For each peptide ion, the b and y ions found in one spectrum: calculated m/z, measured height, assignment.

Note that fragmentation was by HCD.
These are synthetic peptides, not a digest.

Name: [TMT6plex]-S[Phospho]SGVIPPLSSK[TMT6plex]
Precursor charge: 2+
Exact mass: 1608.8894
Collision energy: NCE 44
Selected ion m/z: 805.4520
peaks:
376.276 57 <y1>
380.742 4 <y5^2>
397.169 19 <b1>
429.268 10 <y6^2>
463.308 41 <y2>
484.201 2 <b2>
541.222 21 <b3>
550.340 61 <y3>
640.290 30 <b4>
663.424 16 <y4>
753.375 8 <b5>
760.477 59 <y5>
857.529 100 <y6>
970.613 5 <y7>

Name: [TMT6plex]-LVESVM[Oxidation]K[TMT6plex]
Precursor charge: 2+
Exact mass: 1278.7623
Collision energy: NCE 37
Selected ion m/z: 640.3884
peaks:
343.254 100 <b1>
376.276 42 <y1>
442.323 57 <b2>
523.311 8 <y2>
571.365 56 <b3>
622.380 3 <y3>
658.397 46 <b4>
709.412 10 <y4>
757.466 34 <b5>
838.454 10 <y5>
937.523 10 <y6>

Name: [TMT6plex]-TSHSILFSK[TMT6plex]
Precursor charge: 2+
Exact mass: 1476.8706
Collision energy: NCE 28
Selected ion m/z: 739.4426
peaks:
331.218 66 <b1>
376.276 47 <y1>
418.250 52 <b2>
463.308 74 <y2>
555.309 58 <b3>
610.376 84 <y3>
642.341 63 <b4>
723.460 100 <y4>
755.425 70 <b5>
836.544 43 <y5>
868.509 61 <b6>
923.576 62 <y6>
1015.577 31 <b7>
1060.635 29 <y7>
1147.667 32 <y8>

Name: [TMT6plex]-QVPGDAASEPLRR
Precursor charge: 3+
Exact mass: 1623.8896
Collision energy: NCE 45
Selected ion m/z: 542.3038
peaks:
175.119 63 <y1>
271.182 34 <y4^2>
335.703 1 <y5^2>
358.229 100 <b1>
379.219 5 <y6^2>
414.738 4 <y7^2>
444.304 2 <y3>
450.257 23 <y8^2>
457.297 92 <b2>
507.770 1 <y9^2>
536.281 2 <y10^2>
541.357 15 <y4>
584.807 13 <y11^2>
611.371 9 <b4>
634.341 2 <y12^2>
670.399 2 <y5>
726.398 59 <b5>
757.432 5 <y6>
797.435 13 <b6>
828.469 2 <y7>
868.473 3 <b7>
899.506 3 <y8>
955.505 2 <b8>
1014.533 2 <y9>
1071.554 2 <y10>
1168.607 3 <y11>

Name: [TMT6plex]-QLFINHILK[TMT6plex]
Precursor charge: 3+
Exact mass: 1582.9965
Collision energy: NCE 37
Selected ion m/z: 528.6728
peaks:
120.081 8 <F immonium>
358.229 13 <b1>
370.255 5 <y4^2>
376.276 31 <y1>
427.276 1 <y5^2>
471.313 23 <b2>
489.360 100 <y2>
491.787 15 <b6^2>
548.329 2 <b7^2>
602.444 35 <y3>
618.381 37 <b3>
731.465 22 <b4>
739.503 5 <y4>
845.508 49 <b5>
853.546 3 <y5>
982.567 3 <b6>

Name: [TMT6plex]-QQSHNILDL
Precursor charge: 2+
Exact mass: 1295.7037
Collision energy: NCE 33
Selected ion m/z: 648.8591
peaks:
247.129 2 <y2>
355.693 14 <b4^2>
360.213 1 <y3>
412.714 100 <b5^2>
469.256 55 <b6^2>
486.287 2 <b2>
525.798 13 <b7^2>
573.319 4 <b3>
583.312 30 <b8^2>
710.378 6 <b4>
824.421 4 <b5>
937.505 1 <b6>
1050.589 2 <b7>

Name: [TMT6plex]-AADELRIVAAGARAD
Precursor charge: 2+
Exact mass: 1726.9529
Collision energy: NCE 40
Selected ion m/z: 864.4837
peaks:
134.045 6 <y1>
301.207 49 <b1>
361.183 8 <y3>
372.244 22 <b2>
487.271 100 <b3>
489.242 10 <y5>
556.830 43 <y11^2>
560.279 13 <y6>
584.848 7 <b9^2>
616.314 59 <b4>
620.367 10 <b10^2>
621.352 59 <y12^2>
631.316 23 <y7>
648.877 8 <b11^2>
678.865 8 <y13^2>
684.396 14 <b12^2>
729.398 15 <b5>
730.384 30 <y8>
762.446 33 <b13^2>
797.965 16 <b14^2>
843.468 68 <y9>
885.499 9 <b6>
1296.747 8 <b11>
1367.784 12 <b12>

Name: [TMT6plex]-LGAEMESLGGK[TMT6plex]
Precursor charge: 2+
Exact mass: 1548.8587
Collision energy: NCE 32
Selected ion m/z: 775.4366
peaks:
343.254 89 <b1>
376.276 76 <y1>
400.276 44 <b2>
433.297 36 <y2>
471.313 47 <b3>
490.319 100 <y3>
600.355 77 <b4>
603.403 36 <y4>
690.435 83 <y5>
731.396 39 <b5>
819.477 45 <y6>
860.439 67 <b6>
947.471 46 <b7>
950.518 59 <y7>
1060.555 30 <b8>
1079.560 31 <y8>
1117.576 16 <b9>
1150.598 18 <y9>
1174.598 16 <b10>
1207.619 98 <y10>

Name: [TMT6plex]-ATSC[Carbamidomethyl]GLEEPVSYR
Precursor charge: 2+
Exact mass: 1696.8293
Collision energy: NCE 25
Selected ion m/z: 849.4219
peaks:
175.119 30 <y1>
301.207 37 <b1>
338.182 5 <y2>
402.255 19 <b2>
425.214 9 <y3>
489.287 13 <b3>
605.282 2 <y10^2>
621.336 98 <y5>
649.318 12 <b4>
706.339 8 <b5>
750.378 42 <y6>
819.423 21 <b6>
879.421 13 <y7>
948.466 49 <b7>
992.505 4 <y8>
1049.526 19 <y9>
1077.508 100 <b8>
1174.561 2 <b9>
1209.557 11 <y10>
1273.630 15 <b10>
1296.589 19 <y11>
1397.637 30 <y12>
1523.725 10 <b12>

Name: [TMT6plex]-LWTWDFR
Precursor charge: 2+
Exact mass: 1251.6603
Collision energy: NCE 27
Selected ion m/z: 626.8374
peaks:
175.119 3 <y1>
322.187 100 <y2>
343.254 5 <b1>
529.334 2 <b2>
630.381 1 <b3>
910.421 2 <y6>
931.488 26 <b5>

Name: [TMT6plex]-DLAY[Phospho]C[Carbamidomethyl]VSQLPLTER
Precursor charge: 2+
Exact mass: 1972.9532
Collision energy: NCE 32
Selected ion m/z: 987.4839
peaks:
175.119 56 <y1>
304.162 10 <y2>
345.197 98 <b1>
405.209 19 <y3>
458.281 45 <b2>
518.293 4 <y4>
529.318 43 <b3>
615.346 100 <y5>
728.430 29 <y6>
772.348 24 <b4>
856.489 14 <y7>
932.379 18 <b5>
943.521 37 <y8>
1031.447 21 <b6>
1042.589 11 <y9>
1118.479 5 <b7>
1202.620 18 <y10>
1246.538 19 <b8>
1359.622 35 <b9>
1445.649 12 <y11>
1516.687 19 <y12>
1569.759 3 <b11>
1629.771 18 <y13>
1799.849 5 <b13>

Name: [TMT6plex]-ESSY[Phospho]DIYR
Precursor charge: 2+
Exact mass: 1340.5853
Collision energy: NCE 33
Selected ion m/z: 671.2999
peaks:
175.119 91 <y1>
338.182 30 <y2>
359.213 35 <b1>
446.245 11 <b2>
451.266 93 <y3>
533.277 6 <b3>
566.293 2 <y4>
776.307 5 <b4>
809.323 2 <y5>
891.333 100 <b5>
896.355 7 <y6>
983.387 27 <y7>
1004.418 45 <b6>
1167.481 27 <b7>

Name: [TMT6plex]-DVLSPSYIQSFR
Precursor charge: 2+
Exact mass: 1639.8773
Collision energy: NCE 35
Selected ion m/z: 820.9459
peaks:
175.119 34 <y1>
322.187 7 <y2>
345.197 100 <b1>
409.219 8 <y3>
444.266 58 <b2>
537.278 6 <y4>
557.350 46 <b3>
644.382 41 <b4>
650.362 4 <y5>
741.434 1 <b5>
813.425 4 <y6>
828.466 15 <b6>
900.457 3 <y7>
991.530 17 <b7>
997.510 31 <y8>
1084.542 27 <y9>
1104.614 9 <b8>
1197.626 20 <y10>
1232.672 3 <b9>
1296.695 20 <y11>
1319.704 1 <b10>
1466.773 3 <b11>

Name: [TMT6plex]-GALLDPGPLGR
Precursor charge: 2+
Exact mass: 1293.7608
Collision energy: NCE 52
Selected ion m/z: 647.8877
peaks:
175.119 52 <y1>
232.140 15 <y2>
250.153 7 <y5^2>
287.192 54 <b1>
345.224 3 <y3>
358.229 100 <b2>
442.277 10 <y4>
471.313 60 <b3>
499.299 9 <y5>
584.397 13 <b4>
596.352 86 <y6>
699.424 30 <b5>
796.477 1 <b6>
853.498 3 <b7>